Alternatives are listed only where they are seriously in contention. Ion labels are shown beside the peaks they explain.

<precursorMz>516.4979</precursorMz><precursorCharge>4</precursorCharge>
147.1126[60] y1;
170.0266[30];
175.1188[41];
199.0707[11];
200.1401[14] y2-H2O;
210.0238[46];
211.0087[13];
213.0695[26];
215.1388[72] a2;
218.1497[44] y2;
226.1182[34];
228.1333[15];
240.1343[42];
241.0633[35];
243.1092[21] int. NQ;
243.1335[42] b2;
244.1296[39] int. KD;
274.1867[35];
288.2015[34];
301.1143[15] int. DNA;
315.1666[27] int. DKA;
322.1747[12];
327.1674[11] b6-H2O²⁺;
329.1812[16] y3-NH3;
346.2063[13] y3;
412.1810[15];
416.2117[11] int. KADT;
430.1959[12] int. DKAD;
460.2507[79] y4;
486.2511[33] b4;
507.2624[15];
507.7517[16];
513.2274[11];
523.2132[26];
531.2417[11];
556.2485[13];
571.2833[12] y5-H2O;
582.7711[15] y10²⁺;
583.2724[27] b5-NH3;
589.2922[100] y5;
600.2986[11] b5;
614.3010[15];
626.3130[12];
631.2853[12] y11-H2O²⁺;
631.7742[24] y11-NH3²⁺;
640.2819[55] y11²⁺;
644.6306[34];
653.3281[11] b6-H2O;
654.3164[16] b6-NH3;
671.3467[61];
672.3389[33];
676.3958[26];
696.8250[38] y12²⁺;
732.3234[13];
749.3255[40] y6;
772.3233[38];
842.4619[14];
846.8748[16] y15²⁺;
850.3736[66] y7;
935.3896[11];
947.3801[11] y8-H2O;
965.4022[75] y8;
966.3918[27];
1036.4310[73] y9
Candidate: LEKDNAIDKADTC[+57.0215]ENQAK
ID confidence: 0.99
Mods: carbamidomethylation on C13; Molecular formula: C83H139N25O34S; Precursor error: -0.6 ppm; Share of listed intensity explained: 59%; Bond coverage: 16 of 17; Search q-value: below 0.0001; Protein's organism: Drosophila melanogaster

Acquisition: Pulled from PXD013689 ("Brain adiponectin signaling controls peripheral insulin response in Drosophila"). The material is from Drosophila melanogaster. Experimental condition: material: whole larvae lysate; extract: anti-Myc immunoprecipitation. Cleaved with trypsin. Run on Q Exactive.